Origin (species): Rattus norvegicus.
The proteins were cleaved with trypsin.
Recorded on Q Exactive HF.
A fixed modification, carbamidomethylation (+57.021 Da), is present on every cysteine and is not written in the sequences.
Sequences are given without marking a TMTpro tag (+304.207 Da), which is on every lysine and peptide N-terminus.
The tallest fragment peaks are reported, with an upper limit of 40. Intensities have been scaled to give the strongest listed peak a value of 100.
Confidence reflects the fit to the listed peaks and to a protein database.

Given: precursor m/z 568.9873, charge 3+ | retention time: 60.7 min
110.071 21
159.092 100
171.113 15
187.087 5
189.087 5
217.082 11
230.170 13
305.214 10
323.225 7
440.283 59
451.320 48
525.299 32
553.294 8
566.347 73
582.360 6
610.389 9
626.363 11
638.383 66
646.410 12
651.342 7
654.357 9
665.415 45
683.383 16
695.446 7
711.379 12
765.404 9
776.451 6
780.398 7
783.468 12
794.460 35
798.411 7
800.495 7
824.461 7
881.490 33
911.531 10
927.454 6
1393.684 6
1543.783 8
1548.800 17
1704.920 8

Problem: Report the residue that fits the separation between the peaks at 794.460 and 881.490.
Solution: With a residue mass of 87.032, serine (S) matches the gap of 87.030.

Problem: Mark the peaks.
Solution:
451.32: y1
566.35: y2
665.42: y3
794.46: y4
881.49: y5
638.38: b3
824.46: b4
776.45: y4-H2O
610.39: a3
189.09: internal SE-CO
217.08: internal SE
159.09: immonium W
305.21: tag ion

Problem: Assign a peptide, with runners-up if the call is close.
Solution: IGYWSEVDK
Estimated confidence: 0.99

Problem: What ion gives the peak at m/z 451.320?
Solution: m/z 451.320 is due to y1, that is, the last residue (K), charge 1+.

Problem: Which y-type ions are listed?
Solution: y1, y2, y3, y4 and y5.

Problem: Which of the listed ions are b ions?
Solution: b3 and b4.

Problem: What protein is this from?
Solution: Glutamate receptor 2 (Gria2, P19491), residues 386 to 394.